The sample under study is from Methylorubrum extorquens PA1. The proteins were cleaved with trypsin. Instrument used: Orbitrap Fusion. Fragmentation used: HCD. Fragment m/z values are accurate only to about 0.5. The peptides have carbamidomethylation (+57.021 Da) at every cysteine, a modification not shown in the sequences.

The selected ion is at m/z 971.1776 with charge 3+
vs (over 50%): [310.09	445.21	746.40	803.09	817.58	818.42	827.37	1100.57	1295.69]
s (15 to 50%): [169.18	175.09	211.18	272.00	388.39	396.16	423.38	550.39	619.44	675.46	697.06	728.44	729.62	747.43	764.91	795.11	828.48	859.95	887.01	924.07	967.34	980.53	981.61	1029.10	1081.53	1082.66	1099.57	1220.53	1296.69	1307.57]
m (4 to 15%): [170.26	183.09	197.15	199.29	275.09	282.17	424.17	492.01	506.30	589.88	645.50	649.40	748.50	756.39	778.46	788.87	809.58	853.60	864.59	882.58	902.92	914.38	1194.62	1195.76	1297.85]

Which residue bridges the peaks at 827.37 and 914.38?
The step is 87.01; serine (S) has residue mass 87.03 and matches it.

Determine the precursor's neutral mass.
Neutral mass: 2910.511 Da; formula: (m/z − 1.00728) × 3.

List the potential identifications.
AASSDPQGLSGQPVPLVLITYAATEGNVR - 0.99

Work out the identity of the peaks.
ion	m/z
y1	175.09
y3	388.39
y4	445.21
y6	675.46
b15^2+	697.06
y7-H2O	728.44
y7	746.40
y7 13C	747.43
b17^2+	803.09
y8	817.58
b9	827.37
b9 13C	828.48
b18^2+	859.95
b10	914.38
y9	980.53
y9 13C	981.61
y10	1081.53
y10 13C	1082.66
b12	1099.57
y11	1194.62
y11 13C	1195.76
b14	1295.69
b14 13C	1296.69
y12	1307.57